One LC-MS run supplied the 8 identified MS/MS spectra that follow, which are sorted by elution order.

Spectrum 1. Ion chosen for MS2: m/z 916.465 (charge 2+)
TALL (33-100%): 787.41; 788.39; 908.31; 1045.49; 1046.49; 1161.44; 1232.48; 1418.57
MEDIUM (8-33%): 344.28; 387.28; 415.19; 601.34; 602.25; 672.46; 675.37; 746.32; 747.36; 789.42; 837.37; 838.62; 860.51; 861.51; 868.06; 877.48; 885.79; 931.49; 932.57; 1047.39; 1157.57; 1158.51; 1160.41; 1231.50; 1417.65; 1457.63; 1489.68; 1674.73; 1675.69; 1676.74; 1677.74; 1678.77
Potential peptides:
1. (+229.16)-NAWADNANAC(+125.05)AK(+229.16), 0.99
Molecular formula: C73[13C]8H124N20[15N]2O24S | Protein: Phosphatidylinositol-3-phosphatase SAC1 (Sacm1l, Q9EP69) | Location: 436-447 | Observed mass: 1830.915 Da
Identified fragments: 344.28 b1+, 387.28 a2+, 415.19 b2+, 601.34 b3+, 602.25 b3+ iso1, 672.46 b4+, 675.37 y3+, 746.32 y4+, 787.41 b5+, 860.51 y5+, 861.51 y5+ iso1, 908.31 parent-NH3++, 931.49 y6+, 1045.49 y7+, 1157.57 b9+, 1160.41 y8+, 1231.50 y9+, 1417.65 y10+

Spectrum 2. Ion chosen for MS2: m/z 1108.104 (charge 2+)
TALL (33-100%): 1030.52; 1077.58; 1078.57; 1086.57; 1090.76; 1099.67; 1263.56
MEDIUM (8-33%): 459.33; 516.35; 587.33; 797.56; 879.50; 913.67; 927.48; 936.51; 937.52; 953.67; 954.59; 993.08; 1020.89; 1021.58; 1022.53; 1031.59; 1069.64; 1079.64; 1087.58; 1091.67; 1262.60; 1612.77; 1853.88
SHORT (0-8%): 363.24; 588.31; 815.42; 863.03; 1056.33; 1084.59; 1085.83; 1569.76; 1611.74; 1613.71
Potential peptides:
1. (+229.16)-AASGAPLRPATVLGTMEMGR, 0.90
Molecular formula: C91[13C]4H164N27[15N]O28S2 | Protein: Aflatoxin B1 aldehyde reductase member 2 (Akr7a2, Q8CG76) | Location: 38-57 | Observed mass: 2214.193 Da
Identified fragments: 363.24 y3+, 459.33 b3+, 516.35 b4+, 587.33 b5+, 588.31 b5+ iso1, 797.56 b7+, 815.42 y15++, 913.67 y18-H2O++, 927.48 b17++, 936.51 b8-NH3+, 937.52 b8-NH3+ iso1, 953.67 b8+, 1020.89 b19++, 1077.58 y10-NH3+, 1262.60 y12+, 1611.74 y15-NH3+

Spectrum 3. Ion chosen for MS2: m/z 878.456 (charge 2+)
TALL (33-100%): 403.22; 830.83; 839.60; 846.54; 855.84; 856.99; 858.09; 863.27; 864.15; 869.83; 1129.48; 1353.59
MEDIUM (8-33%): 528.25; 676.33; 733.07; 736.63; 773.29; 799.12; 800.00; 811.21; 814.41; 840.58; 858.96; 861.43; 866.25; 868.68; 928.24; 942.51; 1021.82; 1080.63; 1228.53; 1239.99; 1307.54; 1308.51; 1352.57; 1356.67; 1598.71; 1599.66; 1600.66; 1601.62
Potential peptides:
1. (+229.16)-GIQVSNNGPC(+125.05)LGSR, 0.90
Molecular formula: C70[13C]4H123N22[15N]O24S | Protein: Long-chain-fatty-acid--CoA ligase 1 (Acsl1, P41216) | Location: 100-113 | Observed mass: 1754.897 Da
Identified fragments: 528.25 b3+, 811.21 b6-NH3+, 814.41 y7+, 869.83 parent-H2O++, 928.24 y8+, 942.51 b7+, 1129.48 y10+, 1228.53 y11+, 1307.54 b10-NH3+, 1356.67 y12+

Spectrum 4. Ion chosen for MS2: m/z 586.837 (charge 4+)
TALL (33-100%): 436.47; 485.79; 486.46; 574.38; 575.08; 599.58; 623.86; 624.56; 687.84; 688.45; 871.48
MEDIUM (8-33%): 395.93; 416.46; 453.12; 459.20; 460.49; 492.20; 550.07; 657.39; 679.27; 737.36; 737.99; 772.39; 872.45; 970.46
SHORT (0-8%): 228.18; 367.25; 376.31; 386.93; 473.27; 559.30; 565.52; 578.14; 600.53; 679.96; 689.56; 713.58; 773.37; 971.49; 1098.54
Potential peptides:
1. (+229.16)-QDLADVVQVC(+125.05)EGK(+229.16)K(+229.16), 0.99
Molecular formula: C94[13C]12H177N22[15N]3O31S | Protein: Cytoplasmic dynein 1 heavy chain 1 (Dync1h1, Q9JHU4) | Location: 4427-4440 | Observed mass: 2343.319 Da
Identified fragments: 367.25 y2++, 376.31 y1+, 395.93 y3++, 436.47 b6++, 453.12 y7-H2O+++, 459.20 y7+++, 460.49 y4++, 473.27 b2+, 485.79 b7++, 492.20 y8+++, 550.07 b8++, 574.38 y5++, 599.58 b9++, 623.86 y6++, 657.39 b4+, 679.27 y7-H2O++ or y7-NH3++, 687.84 y7++, 713.58 b10++, 737.36 y8++, 772.39 b5+, 773.37 b5+ iso1, 871.48 b6+, 872.45 b6+ iso1, 970.46 b7+, 971.49 b7+ iso1, 1098.54 b8+

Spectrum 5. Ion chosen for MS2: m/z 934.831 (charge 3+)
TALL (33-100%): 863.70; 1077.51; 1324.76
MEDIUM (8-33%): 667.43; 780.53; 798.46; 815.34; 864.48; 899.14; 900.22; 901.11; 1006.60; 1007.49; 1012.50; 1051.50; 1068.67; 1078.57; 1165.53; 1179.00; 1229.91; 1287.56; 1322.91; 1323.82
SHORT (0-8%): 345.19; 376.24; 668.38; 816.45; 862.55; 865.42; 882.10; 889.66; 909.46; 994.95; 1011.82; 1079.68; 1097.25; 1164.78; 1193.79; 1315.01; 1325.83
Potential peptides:
1. (+229.16)-DEC(+125.05)LLPC(+125.05)K(+229.16)DAPELGYAK(+229.16), 0.99
Molecular formula: C117[13C]12H203N24[15N]3O37S2 | Protein: Nuclear protein localization protein 4 homolog (Nploc4, P60670) | Location: 397-413 | Observed mass: 2801.471 Da
Identified fragments: 345.19 b1+, 376.24 y1+, 667.43 y4+, 780.53 y5+, 815.34 b4+, 816.45 b4+ iso1, 863.70 b9++, 889.66 y11++, 899.14 b10++, 909.46 y6+, 1006.60 y7+, 1012.50 b12++, 1051.50 y14++, 1068.67 b13++, 1077.51 y8+, 1078.57 y8+ iso1, 1097.25 b14++, 1165.53 y15++, 1179.00 b15++, 1229.91 y16++

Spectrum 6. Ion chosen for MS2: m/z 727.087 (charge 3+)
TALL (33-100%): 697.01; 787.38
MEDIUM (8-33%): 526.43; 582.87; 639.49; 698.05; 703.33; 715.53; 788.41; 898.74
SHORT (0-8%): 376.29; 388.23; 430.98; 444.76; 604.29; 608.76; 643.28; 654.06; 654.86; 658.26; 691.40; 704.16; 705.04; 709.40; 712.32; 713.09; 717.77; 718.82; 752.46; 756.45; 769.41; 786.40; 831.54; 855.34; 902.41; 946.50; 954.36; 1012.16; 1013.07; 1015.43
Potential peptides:
1. (+229.16)-K(+229.16)MGIYILDPSWEIR, 0.99
Molecular formula: C96[13C]8H165N21[15N]2O25S | Protein: FAT atypical cadherin 1 (Fat1, A0A1L1SQU7) | Location: 59-72 | Observed mass: 2178.239 Da
Identified fragments: 526.43 b5++, 582.87 b6++, 639.49 b7++, 697.01 b8++, 703.33 y11++, 769.41 y6-H2O+, 787.38 y6+, 788.41 y6+ iso1, 902.41 y7+, 946.50 b12++, 1015.43 y8+

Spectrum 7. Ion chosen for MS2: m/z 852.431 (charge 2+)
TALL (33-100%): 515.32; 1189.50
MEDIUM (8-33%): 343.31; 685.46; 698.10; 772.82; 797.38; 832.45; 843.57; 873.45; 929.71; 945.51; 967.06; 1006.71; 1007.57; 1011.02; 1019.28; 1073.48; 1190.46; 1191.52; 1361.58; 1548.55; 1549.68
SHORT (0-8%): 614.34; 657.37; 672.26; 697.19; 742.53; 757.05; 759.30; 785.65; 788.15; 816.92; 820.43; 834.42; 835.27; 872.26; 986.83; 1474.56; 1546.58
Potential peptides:
1. (+229.16)-LGDGLFLQC(+125.05)C(+125.05)R, 0.99
Molecular formula: C72[13C]4H119N18[15N]O21S2 | Protein: Isocitrate dehydrogenase [NAD] subunit gamma 1, mitochondrial (Idh3g, P70404) | Location: 227-237 | Observed mass: 1702.847 Da
Identified fragments: 343.31 b1+, 515.32 b3+, 657.37 a5+, 672.26 y10-H2O++, 685.46 b5+, 759.30 y4+, 832.45 b6+, 843.57 parent-H2O++, 872.26 y5+, 945.51 b7+, 1019.28 y6+, 1073.48 b8+, 1189.50 y8+, 1190.46 y8+ iso1, 1361.58 y10+

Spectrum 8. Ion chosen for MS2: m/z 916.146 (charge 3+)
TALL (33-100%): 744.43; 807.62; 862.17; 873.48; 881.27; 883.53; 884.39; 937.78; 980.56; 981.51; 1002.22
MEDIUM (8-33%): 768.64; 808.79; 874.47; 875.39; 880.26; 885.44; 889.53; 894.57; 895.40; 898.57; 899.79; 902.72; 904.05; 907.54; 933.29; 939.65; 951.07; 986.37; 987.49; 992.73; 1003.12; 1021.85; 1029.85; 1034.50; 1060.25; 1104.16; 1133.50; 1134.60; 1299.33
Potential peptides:
1. (+229.16)-LPPAAGDEPPDPNLFIEPITEER, 0.90
Molecular formula: C121[13C]4H193N28[15N]O40 | Protein: Chromodomain-helicase-DNA-binding protein 8 (Chd8, Q09XV5) | Location: 1862-1884 | Observed mass: 2745.416 Da
Identified fragments: 744.43 y6+, 807.62 b14++, 873.48 y7+, 874.47 y7+ iso1, 881.27 b15++, 884.39 y15++, 937.78 b16++, 939.65 y16-H2O++, 980.56 b8+, 981.51 b8+ iso1, 1002.22 b17++, 1034.50 y18++, 1133.50 y9+, 1134.60 y9+ iso1

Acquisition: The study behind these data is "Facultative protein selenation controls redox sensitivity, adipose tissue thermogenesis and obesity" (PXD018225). The sample comes from Mus musculus. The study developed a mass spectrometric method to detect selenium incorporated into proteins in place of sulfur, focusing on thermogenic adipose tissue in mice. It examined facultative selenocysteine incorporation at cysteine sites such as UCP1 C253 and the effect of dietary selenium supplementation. Peptides were generated by digestion with trypsin. Instrument = LTQ Orbitrap Velos; fragmentation = CID. Fragment tolerance: 0.5 m/z.